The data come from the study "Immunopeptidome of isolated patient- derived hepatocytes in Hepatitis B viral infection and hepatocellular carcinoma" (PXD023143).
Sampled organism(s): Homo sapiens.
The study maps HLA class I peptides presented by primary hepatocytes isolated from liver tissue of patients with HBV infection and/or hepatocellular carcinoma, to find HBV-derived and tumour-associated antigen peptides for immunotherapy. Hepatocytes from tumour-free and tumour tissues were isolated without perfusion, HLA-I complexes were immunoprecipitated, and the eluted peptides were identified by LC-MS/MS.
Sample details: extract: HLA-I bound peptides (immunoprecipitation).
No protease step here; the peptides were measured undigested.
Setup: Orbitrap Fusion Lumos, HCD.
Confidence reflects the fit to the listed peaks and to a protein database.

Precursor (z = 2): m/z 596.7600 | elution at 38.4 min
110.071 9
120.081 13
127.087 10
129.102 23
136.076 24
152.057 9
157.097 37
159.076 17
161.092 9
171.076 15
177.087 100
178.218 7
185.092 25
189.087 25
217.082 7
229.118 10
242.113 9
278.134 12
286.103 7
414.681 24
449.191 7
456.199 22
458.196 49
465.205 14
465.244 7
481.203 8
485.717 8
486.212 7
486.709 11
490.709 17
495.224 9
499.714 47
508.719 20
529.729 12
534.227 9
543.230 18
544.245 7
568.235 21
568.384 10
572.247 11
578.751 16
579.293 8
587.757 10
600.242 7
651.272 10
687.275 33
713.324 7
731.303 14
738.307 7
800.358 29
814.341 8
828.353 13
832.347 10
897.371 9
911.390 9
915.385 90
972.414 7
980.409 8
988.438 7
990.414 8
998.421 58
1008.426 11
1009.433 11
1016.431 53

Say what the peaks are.
y2 +SA: 177.087
y3 +T: 278.134
y9: 1008.426
b2 +SP: 185.092
b5 +YSH: 572.247
b6 +D: 687.275
b7 +L: 800.358
b8 +D: 915.385
b8++: 458.196
b9 +T: 1016.431
b9++: 508.719
y2-H2O: 159.076
y9-H2O: 990.414
b8-H2O: 897.371
b8-H2O++: 449.191
b9-H2O: 998.421
b9-H2O++: 499.714
b10-H2O++: 543.230
a2: 157.097
a9: 988.438
prec-H2O++: 587.757
internal-TS-CO: 161.092
internal-TS-H2O: 171.076
internal-TS: 189.087
internal-DT: 217.082
internal-DL: 229.118
internal-HDLD: 481.203
internal-PYSHD: 600.242
internal-PYSHDL: 713.324
Imm-H: 110.071
Imm-Y: 136.076
y9 isotope: 1009.433

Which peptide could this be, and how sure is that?
SPYSHDLDTSA
Est. probability: 99%

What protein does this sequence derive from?
5'-3' exonuclease PLD3 (PLD3, Q8IV08), residues 470 to 480.

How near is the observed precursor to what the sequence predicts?
theoretical_mz=596.7595; error=+0.9 ppm.

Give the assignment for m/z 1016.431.
Assignment for m/z 1016.431: b9, i.e. the first 9 residues (SPYSHDLDT), charge 1+.